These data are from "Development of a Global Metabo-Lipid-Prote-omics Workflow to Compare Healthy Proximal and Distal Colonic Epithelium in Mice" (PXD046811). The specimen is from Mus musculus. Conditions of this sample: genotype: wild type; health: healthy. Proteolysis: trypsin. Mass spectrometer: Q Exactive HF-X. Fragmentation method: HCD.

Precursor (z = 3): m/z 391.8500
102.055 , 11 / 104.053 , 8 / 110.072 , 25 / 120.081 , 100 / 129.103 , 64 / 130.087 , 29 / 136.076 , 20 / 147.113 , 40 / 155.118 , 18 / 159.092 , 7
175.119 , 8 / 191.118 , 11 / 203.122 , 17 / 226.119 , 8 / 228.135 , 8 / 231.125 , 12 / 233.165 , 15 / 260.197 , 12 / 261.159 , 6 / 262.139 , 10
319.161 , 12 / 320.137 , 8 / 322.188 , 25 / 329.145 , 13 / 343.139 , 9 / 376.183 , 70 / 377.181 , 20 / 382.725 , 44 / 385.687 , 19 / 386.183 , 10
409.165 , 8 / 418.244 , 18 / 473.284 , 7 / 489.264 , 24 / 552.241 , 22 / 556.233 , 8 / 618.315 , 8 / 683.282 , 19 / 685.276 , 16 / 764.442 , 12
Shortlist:
1. (-17.03)-QRC(+57.02)QEGGDIK (high)
Mods: cyclisation to pyroglutamate on the N-terminus and carbamidomethylation on C3 | Molecular formula: C46H76N16O18S | Explained intensity: 27% | Cleavages seen: 4 of 9 | Stretches of unproven order: Q1-Q4, G6-D8
Annotated peaks: 147.113 = y1; 260.197 = y2; 489.264 = y5; 618.315 = y6; 556.233 = b4; 685.276 = b5; 343.139 = b5^2; 129.103 = y1-H2O; 130.087 = y1-NH3; 102.055 = E immonium